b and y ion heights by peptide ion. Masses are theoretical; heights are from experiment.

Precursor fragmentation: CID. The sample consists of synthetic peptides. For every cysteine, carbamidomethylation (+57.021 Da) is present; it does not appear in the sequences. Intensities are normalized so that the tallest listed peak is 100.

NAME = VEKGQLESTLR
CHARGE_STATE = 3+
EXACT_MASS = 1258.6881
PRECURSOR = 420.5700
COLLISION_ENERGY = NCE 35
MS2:
(972.500 | 1) [b9]
(903.489 | 1) [y8]
(871.452 | 1) [b8]
(846.468 | 1) [y7]
(784.420 | 3) [b7]
(718.409 | 4) [y6]
(655.377 | 11) [b6]
(605.325 | 26) [y5]
(580.817 | 57) [y10^2]
(543.295 | 5) [b10^2]
(542.293 | 12) [b5]
(516.296 | 65) [y9^2]
(476.283 | 100) [y4]
(452.248 | 2) [y8^2]
(436.230 | 5) [b8^2]
(392.714 | 51) [b7^2]
(389.251 | 15) [y3]
(359.708 | 8) [y6^2]
(357.213 | 3) [b3]
(328.192 | 18) [b6^2]
(303.166 | 1) [y5^2]
(288.203 | 8) [y2]
(271.650 | 3) [b5^2]
(238.645 | 4) [y4^2]
(229.118 | 20) [b2]
(207.621 | 1) [b4^2]
(195.129 | 1) [y3^2]
(175.119 | 6) [y1]
//

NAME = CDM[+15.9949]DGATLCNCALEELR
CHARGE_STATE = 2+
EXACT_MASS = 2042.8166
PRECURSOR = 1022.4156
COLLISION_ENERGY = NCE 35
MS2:
(1869.712 | 9) [b16]
(1768.766 | 1) [y15]
(1756.628 | 5) [b15]
(1627.586 | 8) [b14]
(1621.731 | 8) [y14]
(1506.704 | 18) [y13]
(1498.543 | 9) [b13]
(1449.682 | 8) [y12]
(1385.459 | 5) [b12]
(1378.645 | 71) [y11]
(1314.422 | 5) [b11]
(1277.598 | 50) [y10]
(1164.514 | 100) [y9]
(1154.391 | 6) [b10]
(1040.348 | 4) [b9]
(1004.483 | 80) [y8]
(942.400 | 2) [y16^2]
(890.440 | 19) [y7]
(884.887 | 9) [y15^2]
(880.318 | 17) [b8]
(811.369 | 1) [y14^2]
(767.233 | 8) [b7]
(730.409 | 16) [y6]
(725.345 | 1) [y12^2]
(666.186 | 13) [b6]
(659.372 | 18) [y5]
(639.302 | 1) [y10^2]
(595.149 | 3) [b5]
(546.288 | 25) [y4]
(538.127 | 11) [b4]
(502.745 | 1) [y8^2]
(423.100 | 3) [b3]
(417.246 | 14) [y3]
(288.203 | 2) [y2]
//

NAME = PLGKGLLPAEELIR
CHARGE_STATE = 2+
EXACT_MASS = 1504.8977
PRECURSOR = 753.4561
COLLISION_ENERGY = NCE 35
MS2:
(1408.852 | 1) [y13]
(1331.793 | 2) [b13]
(1295.768 | 6) [y12]
(1238.747 | 2) [y11]
(1218.709 | 1) [b12]
(1110.652 | 50) [y10]
(1105.625 | 1) [b11]
(1053.630 | 11) [y9]
(976.583 | 2) [b10]
(940.546 | 35) [y8]
(847.540 | 1) [b9]
(827.462 | 100) [y7]
(776.503 | 1) [b8]
(730.409 | 5) [y6]
(704.930 | 6) [y13^2]
(679.450 | 41) [b7]
(666.400 | 1) [b13^2]
(659.372 | 2) [y5]
(648.388 | 11) [y12^2]
(609.858 | 1) [b12^2]
(566.366 | 13) [b6]
(555.830 | 1) [y10^2]
(553.316 | 1) [b11^2]
(530.330 | 6) [y4]
(527.319 | 1) [y9^2]
(453.282 | 3) [b5]
(424.274 | 1) [b9^2]
(414.235 | 1) [y7^2]
(401.287 | 2) [y3]
(396.261 | 14) [b4]
(340.229 | 1) [b7^2]
(288.203 | 1) [y2]
(268.166 | 3) [b3]
(211.144 | 1) [b2]
//

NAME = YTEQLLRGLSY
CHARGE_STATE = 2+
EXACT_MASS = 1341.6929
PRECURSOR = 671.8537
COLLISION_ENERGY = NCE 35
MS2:
(1179.637 | 2) [y10]
(1161.626 | 11) [b10]
(1078.589 | 12) [y9]
(1074.594 | 100) [b9]
(961.510 | 9) [b8]
(949.547 | 11) [y8]
(904.489 | 52) [b7]
(821.488 | 17) [y7]
(748.388 | 13) [b6]
(708.404 | 35) [y6]
(635.304 | 15) [b5]
(595.320 | 42) [y5]
(590.322 | 4) [y10^2]
(581.317 | 74) [b10^2]
(539.798 | 5) [y9^2]
(537.801 | 20) [b9^2]
(522.219 | 8) [b4]
(481.259 | 6) [b8^2]
(475.277 | 1) [y8^2]
(452.748 | 2) [b7^2]
(439.219 | 9) [y4]
(411.248 | 1) [y7^2]
(394.161 | 3) [b3]
(382.197 | 1) [y3]
(298.164 | 1) [y5^2]
(269.113 | 63) [y2]
(265.118 | 5) [b2]
//

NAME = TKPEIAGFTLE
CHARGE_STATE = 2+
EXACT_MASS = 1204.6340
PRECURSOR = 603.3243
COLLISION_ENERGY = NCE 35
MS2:
(1104.594 | 1) [y10]
(1058.588 | 24) [b10]
(976.499 | 100) [y9]
(945.504 | 25) [b9]
(879.446 | 1) [y8]
(844.456 | 23) [b8]
(750.403 | 5) [y7]
(697.388 | 4) [b7]
(640.366 | 13) [b6]
(637.319 | 19) [y6]
(569.329 | 18) [b5]
(566.282 | 6) [y5]
(529.798 | 8) [b10^2]
(509.261 | 3) [y4]
(473.256 | 5) [b9^2]
(456.245 | 4) [b4]
(422.732 | 1) [b8^2]
(362.192 | 7) [y3]
(349.198 | 1) [b7^2]
(327.203 | 1) [b3]
(320.687 | 1) [b6^2]
(285.168 | 1) [b5^2]
(261.145 | 11) [y2]
(230.150 | 24) [b2]
//

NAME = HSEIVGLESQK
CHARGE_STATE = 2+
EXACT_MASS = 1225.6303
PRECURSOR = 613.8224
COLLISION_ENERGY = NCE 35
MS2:
(1089.579 | 100) [y10]
(1080.532 | 17) [b10]
(1002.547 | 100) [y9]
(952.473 | 11) [b9]
(873.504 | 53) [y8]
(865.441 | 38) [b8]
(760.420 | 81) [y7]
(736.399 | 27) [b7]
(661.352 | 78) [y6]
(623.315 | 11) [b6]
(566.293 | 45) [b5]
(545.293 | 2) [y10^2]
(540.770 | 2) [b10^2]
(491.246 | 24) [y4]
(476.740 | 2) [b9^2]
(467.225 | 41) [b4]
(437.256 | 1) [y8^2]
(433.224 | 2) [b8^2]
(368.703 | 3) [b7^2]
(362.203 | 36) [y3]
(354.141 | 19) [b3]
(331.179 | 1) [y6^2]
(312.161 | 1) [b6^2]
(302.669 | 1) [y5^2]
(283.650 | 1) [b5^2]
(275.171 | 3) [y2]
(225.098 | 38) [b2]
//

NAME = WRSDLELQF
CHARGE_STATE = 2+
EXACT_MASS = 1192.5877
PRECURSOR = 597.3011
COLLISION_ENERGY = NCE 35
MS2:
(1028.516 | 20) [b8]
(1007.516 | 1) [y8]
(900.457 | 21) [b7]
(851.415 | 4) [y7]
(787.373 | 16) [b6]
(764.383 | 2) [y6]
(658.331 | 4) [b5]
(649.356 | 2) [y5]
(545.247 | 5) [b4]
(536.271 | 9) [y4]
(514.762 | 100) [b8^2]
(504.261 | 2) [y8^2]
(450.732 | 18) [b7^2]
(430.220 | 2) [b3]
(407.229 | 13) [y3]
(394.190 | 1) [b6^2]
(343.188 | 3) [b2]
(294.145 | 8) [y2]
(273.127 | 1) [b4^2]
//

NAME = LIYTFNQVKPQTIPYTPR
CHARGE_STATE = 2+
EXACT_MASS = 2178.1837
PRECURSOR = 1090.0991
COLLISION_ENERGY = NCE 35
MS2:
(1953.023 | 1) [y16]
(1806.979 | 1) [b15]
(1789.960 | 1) [y15]
(1688.912 | 1) [y14]
(1643.916 | 1) [b14]
(1546.863 | 23) [b13]
(1541.844 | 6) [y13]
(1433.779 | 2) [b12]
(1427.801 | 6) [y12]
(1299.742 | 16) [y11]
(1204.672 | 1) [b10]
(1200.674 | 32) [y10]
(1107.620 | 1) [b9]
(1072.579 | 100) [y9]
(1003.043 | 1) [b17^2]
(979.525 | 13) [b8]
(977.015 | 14) [y16^2]
(975.526 | 2) [y8]
(903.993 | 1) [b15^2]
(895.483 | 8) [y15^2]
(880.456 | 4) [b7]
(847.467 | 6) [y7]
(844.960 | 3) [y14^2]
(822.461 | 1) [b14^2]
(771.425 | 3) [y13^2]
(752.398 | 2) [b6]
(746.420 | 6) [y6]
(717.393 | 1) [b12^2]
(714.404 | 1) [y12^2]
(666.869 | 1) [b11^2]
(638.355 | 1) [b5]
(633.336 | 63) [y5]
(602.840 | 1) [b10^2]
(554.313 | 1) [b9^2]
(536.283 | 1) [y4]
(491.286 | 2) [b4]
(390.239 | 1) [b3]
(373.219 | 2) [y3]
//

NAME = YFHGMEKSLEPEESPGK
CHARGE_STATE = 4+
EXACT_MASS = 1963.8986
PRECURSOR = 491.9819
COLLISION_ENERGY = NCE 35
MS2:
(1222.556 | 1) [b10]
(1093.514 | 1) [b9]
(980.429 | 1) [b8]
(901.425 | 1) [y16^2]
(893.397 | 1) [b7]
(832.867 | 1) [b14^2]
(827.891 | 1) [y15^2]
(789.351 | 6) [b13^2]
(765.302 | 2) [b6]
(743.357 | 8) [y7]
(730.851 | 1) [y13^2]
(724.829 | 19) [b12^2]
(665.330 | 1) [y12^2]
(660.308 | 5) [b11^2]
(646.304 | 6) [y6]
(636.260 | 1) [b5]
(611.782 | 100) [b10^2]
(606.938 | 1) [b16^3]
(600.809 | 1) [y11^2]
(587.931 | 1) [b15^3]
(555.580 | 3) [b14^3]
(552.263 | 2) [y15^3]
(547.260 | 4) [b9^2]
(526.570 | 11) [b13^3]
(517.262 | 48) [y5]
(487.569 | 1) [y13^3]
(483.555 | 87) [b12^3]
(448.198 | 2) [b3]
(447.202 | 1) [b7^2]
(443.889 | 1) [y12^3]
(440.541 | 25) [b11^3]
(436.703 | 1) [y8^2]
(408.190 | 27) [b10^3]
(388.219 | 18) [y4]
(383.155 | 1) [b6^2]
(372.182 | 83) [y7^2]
(365.176 | 1) [b9^3]
(311.139 | 1) [b2]
(301.187 | 10) [y3]
(259.134 | 2) [y5^2]
(224.603 | 1) [b3^2]
(204.134 | 3) [y2]
(194.613 | 2) [y4^2]
(151.097 | 1) [y3^2]
(147.113 | 1) [y1]
//